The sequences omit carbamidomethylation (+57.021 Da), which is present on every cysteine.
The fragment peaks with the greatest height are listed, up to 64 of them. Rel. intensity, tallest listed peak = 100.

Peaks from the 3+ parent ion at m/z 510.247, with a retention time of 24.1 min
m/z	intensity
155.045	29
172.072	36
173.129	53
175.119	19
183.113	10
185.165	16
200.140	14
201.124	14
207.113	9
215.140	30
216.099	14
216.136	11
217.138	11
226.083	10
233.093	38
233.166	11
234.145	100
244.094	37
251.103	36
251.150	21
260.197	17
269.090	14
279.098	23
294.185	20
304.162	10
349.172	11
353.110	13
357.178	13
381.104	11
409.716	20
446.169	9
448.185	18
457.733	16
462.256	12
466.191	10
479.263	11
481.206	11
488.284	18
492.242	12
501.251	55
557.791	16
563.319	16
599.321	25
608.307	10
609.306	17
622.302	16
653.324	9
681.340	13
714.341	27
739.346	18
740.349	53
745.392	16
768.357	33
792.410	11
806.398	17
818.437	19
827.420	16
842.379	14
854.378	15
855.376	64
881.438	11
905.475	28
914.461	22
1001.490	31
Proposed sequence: GNNELSSLDHLDSK
Match confidence: 0.99
Modified residues: none | Formula: C62H101N19O26 | Calculated monoisotopic mass: 1527.7165 Da | Explained intensity: 34% | Cleavages seen: 10 of 13
Fragment ions:
155.045	29	b2-NH3
172.072	36	b2
173.129	53	?
175.119	19	?
183.113	10	?
185.165	16	?
200.140	14	?
201.124	14	?
207.113	9	?
215.140	30	?
216.099	14	?
216.136	11	y2-H2O
217.138	11	?
226.083	10	?
233.093	38	?
233.166	11	?
234.145	100	y2
244.094	37	?
251.103	36	?
251.150	21	?
260.197	17	?
269.090	14	b3-NH3
279.098	23	?
294.185	20	?
304.162	10	?
349.172	11	y3
353.110	13	?
357.178	13	internal NEL
381.104	11	?
409.716	20	?
446.169	9	?
448.185	18	?
457.733	16	y8(2+)
462.256	12	y4
466.191	10	?
479.263	11	internal LDHL
481.206	11	internal DHLD
488.284	18	?
492.242	12	y9-H2O(2+)
501.251	55	y9(2+)
557.791	16	y10(2+)
563.319	16	?
599.321	25	y5
608.307	10	?
609.306	17	?
622.302	16	?
653.324	9	?
681.340	13	?
714.341	27	y6
739.346	18	?
740.349	53	?
745.392	16	?
768.357	33	?
792.410	11	?
806.398	17	?
818.437	19	?
827.420	16	y7
842.379	14	?
854.378	15	?
855.376	64	?
881.438	11	?
905.475	28	?
914.461	22	y8
1001.490	31	y9

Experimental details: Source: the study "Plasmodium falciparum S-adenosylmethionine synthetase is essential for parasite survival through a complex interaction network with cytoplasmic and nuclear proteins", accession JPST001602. The study characterises S-adenosylmethionine synthetase (PfSAMS) of Plasmodium falciparum with a conditional knockdown and proximity-dependent biotin identification (BioID). Parasite lines expressing PfSAMS fused to GFP-BirA were biotin-labelled, and biotinylated proteins from schizonts or gametocytes were enriched on streptavidin and compared with controls to define the PfSAMS interaction network. Sample conditions: organism: Plasmodium falciparum; strain: NF54; extract: streptavidin pull-down of biotinylated proteins; method: nanoLC-MS/MS Orbitrap Exploris 480 DDA positive mode. Proteins were cut into peptides with trypsin. Precursors were fragmented using HCD.